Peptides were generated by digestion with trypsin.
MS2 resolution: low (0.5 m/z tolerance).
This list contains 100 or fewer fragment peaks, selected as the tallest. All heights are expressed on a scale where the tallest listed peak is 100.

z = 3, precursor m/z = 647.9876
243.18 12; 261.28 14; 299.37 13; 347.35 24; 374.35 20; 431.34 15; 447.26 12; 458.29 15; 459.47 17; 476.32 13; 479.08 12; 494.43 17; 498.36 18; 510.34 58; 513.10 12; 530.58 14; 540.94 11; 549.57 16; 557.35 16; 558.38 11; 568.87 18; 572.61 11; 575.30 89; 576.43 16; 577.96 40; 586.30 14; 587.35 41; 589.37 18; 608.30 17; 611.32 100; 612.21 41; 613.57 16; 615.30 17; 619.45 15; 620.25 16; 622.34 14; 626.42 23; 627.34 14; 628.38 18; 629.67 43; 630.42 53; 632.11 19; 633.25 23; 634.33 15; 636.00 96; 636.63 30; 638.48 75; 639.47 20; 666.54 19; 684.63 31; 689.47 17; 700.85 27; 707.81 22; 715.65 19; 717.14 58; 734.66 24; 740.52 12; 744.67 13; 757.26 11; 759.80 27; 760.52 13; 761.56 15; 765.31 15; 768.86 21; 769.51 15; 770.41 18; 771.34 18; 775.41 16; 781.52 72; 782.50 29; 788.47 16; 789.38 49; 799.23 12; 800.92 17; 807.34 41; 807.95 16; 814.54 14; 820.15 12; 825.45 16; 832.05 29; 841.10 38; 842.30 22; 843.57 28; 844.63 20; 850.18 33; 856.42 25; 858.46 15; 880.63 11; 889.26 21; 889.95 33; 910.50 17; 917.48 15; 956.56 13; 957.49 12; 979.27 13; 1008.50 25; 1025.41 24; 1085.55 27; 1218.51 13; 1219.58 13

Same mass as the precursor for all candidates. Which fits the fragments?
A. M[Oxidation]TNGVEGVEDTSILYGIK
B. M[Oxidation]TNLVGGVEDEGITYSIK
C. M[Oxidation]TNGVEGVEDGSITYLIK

Candidate B.

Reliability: 0.99
Fragment matches: y3 347.35, y4 510.34, y5 611.32, y7 781.52, y8 910.50, y9 1025.41, y10++ 577.96, y13++ 684.63, b4 476.32, b5 575.30, b7 689.47, b8 788.47, b9 917.48, b9++ 459.47, b12 1218.51, b13++ 666.54, b14++ 717.14, b5-H2O 557.35, b6-NH3 615.30, b8-H2O 770.41, b15-H2O++ 789.38, b5 iso1 576.43, y5 iso1 612.21, y7 iso1 782.50